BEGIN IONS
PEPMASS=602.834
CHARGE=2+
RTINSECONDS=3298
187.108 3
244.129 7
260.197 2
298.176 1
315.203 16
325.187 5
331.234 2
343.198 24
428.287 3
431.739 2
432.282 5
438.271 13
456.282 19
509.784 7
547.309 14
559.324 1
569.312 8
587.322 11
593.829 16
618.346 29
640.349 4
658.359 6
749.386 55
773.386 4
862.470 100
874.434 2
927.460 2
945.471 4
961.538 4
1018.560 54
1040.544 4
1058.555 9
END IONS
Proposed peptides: {"SVGVLMADTALK": "confident"}
Mods: none; Formula: C52H93N13O17S; Calculated mass: 1203.6533 Da; Matched intensity: 100%; Bonds covered: 11 of 11; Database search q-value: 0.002; Precursor neutral mass: 1203.653 Da; Termini: one end was not made by the enzyme; Order taken from the database: none
Ions assigned: 187.108 b_2 | 244.129 b_3 | 260.197 y_2 | 315.203 a_4 | 325.187 b_4-H2O | 331.234 y_3 | 343.198 b_4 | 428.287 a_5 | 431.739 y_8^2 | 432.282 y_4 | 438.271 b_5-H2O | 456.282 b_5 | 509.784 y_10^2 | 547.309 y_5 | 559.324 y_11^2 | 569.312 b_6-H2O | 587.322 b_6 | 593.829 parent-H2O^2 | 618.346 y_6 | 640.349 b_7-H2O | 658.359 b_7 | 749.386 y_7 | 773.386 b_8 | 862.470 y_8 | 874.434 b_9 | 927.460 b_10-H2O | 945.471 b_10 | 961.538 y_9 | 1018.560 y_10 | 1040.544 b_11-H2O | 1058.555 b_11

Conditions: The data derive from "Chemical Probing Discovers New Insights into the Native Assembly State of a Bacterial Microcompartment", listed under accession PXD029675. Sampled organism(s): Salmonella enterica subsp. enterica serovar Typhimurium str. LT2. Microcompartments cross-linked with DSSO (1 h, room temperature), quenched with DTT, S-Trap trypsin digestion; Orbitrap Fusion Lumos with ETD, MS2 or MS2-MS3 acquisition for cross-link identification. Sample details: strain: LT2; treatment: DSSO cross-linker. Protease used: trypsin. Fragment spectra were generated by CID and measured on Orbitrap Fusion Lumos.